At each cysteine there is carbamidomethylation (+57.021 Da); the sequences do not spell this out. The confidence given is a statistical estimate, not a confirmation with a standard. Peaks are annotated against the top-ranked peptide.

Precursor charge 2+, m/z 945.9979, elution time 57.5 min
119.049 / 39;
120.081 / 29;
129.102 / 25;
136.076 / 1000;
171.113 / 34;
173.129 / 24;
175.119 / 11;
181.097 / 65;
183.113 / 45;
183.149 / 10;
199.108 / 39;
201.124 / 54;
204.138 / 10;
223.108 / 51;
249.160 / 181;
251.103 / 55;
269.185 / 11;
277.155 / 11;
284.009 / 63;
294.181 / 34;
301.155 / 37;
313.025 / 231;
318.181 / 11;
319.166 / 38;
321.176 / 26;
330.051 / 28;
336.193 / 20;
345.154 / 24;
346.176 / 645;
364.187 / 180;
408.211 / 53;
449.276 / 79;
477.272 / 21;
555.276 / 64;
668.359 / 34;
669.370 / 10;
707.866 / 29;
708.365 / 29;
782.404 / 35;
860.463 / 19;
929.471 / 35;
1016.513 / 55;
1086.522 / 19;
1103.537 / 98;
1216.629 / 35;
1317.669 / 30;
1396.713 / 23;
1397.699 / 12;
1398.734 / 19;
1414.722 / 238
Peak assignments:
321.176: y3 +SSK
408.211: y4 +S
555.276: y5 +F
668.359: y6 +L
782.404: y7 +N
929.471: y8 +F
1016.513: y9 +S
1103.537: y10 +S
1216.629: y11 +L
1317.669: y12 +T
1414.722: y13 +P
707.866: y13^2+
201.124: b2 +IS
364.187: b3 +Y
477.272: b4 +I
129.102: y1-H2O
1086.522: y10-NH3
1396.713: y13-H2O
1397.699: y13-NH3
183.113: b2-H2O
346.176: b3-H2O
173.129: a2
336.193: a3
449.276: a4
171.113: internal-PT-CO
181.097: internal-PT-H2O
199.108: internal-PT
223.108: internal-SY-CO
249.160: internal-YI-CO
251.103: internal-SY
277.155: internal-YI
120.081: imm F
136.076: imm Y
708.365: y13^2+ isotope
Putative peptide: ISYIPTLSSFNLFSSSK
P(correct): 99%
PTMs: none
Chemical formula: C88H135N19O27
Theoretical neutral mass: 1889.9775 Da
Precursor mass error: +2.0 ppm
Explained intensity: 85%
Backbone bonds with an ion: 13 of 16
Protein: Purine nucleoside phosphorylase LACC1 (LACC1, Q8IV20)
Protein positions: 201-217
Taxon: Homo sapiens

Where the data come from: The sample originates from Homo sapiens. For these spectra the fragmentation method was HCD.